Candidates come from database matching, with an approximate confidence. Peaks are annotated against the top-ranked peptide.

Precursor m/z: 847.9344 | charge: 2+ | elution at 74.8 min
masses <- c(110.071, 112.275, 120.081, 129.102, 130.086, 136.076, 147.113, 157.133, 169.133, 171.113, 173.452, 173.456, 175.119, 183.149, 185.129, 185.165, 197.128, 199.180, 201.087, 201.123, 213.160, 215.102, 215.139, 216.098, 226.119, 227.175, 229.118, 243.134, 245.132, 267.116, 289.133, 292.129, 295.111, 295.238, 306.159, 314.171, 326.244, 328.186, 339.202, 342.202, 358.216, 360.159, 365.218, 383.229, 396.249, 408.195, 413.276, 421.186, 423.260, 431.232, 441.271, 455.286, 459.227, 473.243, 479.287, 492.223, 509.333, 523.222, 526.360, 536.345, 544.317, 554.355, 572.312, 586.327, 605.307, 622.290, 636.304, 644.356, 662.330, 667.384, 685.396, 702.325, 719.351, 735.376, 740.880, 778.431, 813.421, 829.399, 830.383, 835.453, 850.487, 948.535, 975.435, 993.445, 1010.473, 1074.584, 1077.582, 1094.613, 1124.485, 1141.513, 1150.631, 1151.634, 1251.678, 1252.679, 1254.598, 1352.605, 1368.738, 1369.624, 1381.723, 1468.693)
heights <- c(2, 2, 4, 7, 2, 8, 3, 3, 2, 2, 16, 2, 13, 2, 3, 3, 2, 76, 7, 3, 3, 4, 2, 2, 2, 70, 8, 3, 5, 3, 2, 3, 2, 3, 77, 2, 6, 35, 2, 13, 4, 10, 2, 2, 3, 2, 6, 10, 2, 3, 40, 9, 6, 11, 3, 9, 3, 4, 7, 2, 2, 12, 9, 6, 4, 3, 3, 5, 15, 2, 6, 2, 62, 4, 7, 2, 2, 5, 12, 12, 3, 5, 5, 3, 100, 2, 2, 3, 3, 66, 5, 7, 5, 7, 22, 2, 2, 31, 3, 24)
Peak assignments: 175.119 y1; 306.159 y2; 421.186 y3; 492.223 y4; 605.307 y5; 662.330 y6; 719.351 y7; 1010.473 y9; 1141.513 y10; 1254.598 y11; 1369.624 y12; 1468.693 y13; 227.175 b2; 326.244 b3; 441.271 b4; 554.355 b5; 685.396 b6; 289.133 y2-NH3; 702.325 y7-NH3; 829.399 y8-H2O; 830.383 y8-NH3; 993.445 y9-NH3; 1124.485 y10-NH3; 1352.605 y12-NH3; 423.260 b4-H2O; 536.345 b5-H2O; 667.384 b6-H2O; 199.180 a2; 413.276 a4; 526.360 a5; 157.133 internal-IA-CO; 171.113 internal-GI; 185.129 internal-IA; 185.165 internal-IV-CO; 201.123 internal-DL-CO; 213.160 internal-IV; 215.102 internal-VD; 229.118 internal-DL; 245.132 internal-LM; 267.116 internal-MY-CO; 292.129 internal-YQ; 295.111 internal-MY; 328.186 internal-IVD; 360.159 internal-DLM; 408.195 internal-LMY; 459.227 internal-VDLM; 523.222 internal-DLMY; 136.076 Imm-Y
Top hit: LIVDLMYQGGIADMR (prob. 0.99)
Formula: C74H123N19O22S2
Calculated mass: 1693.8531 Da
Backbone bonds with an ion: 12 of 14
Source protein: Ketol-acid reductoisomerase (NADP(+)) (ilvC, A0AA86AKT8)
Taxon: Sulfurospirillum multivorans
Neutral mass: 1693.854 Da

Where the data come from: Organisms in this study: Sulfurospirillum multivorans and Sulfurospirillum cavolei NBRC 109482. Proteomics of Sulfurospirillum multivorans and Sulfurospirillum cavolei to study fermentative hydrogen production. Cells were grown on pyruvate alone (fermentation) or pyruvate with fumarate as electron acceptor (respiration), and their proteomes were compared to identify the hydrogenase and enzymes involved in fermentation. Sample conditions: material: cells; extract: crude extract, short SDS gel cleanup. Protease for the digest: trypsin. Fragment spectra were generated by HCD and measured on Orbitrap Fusion.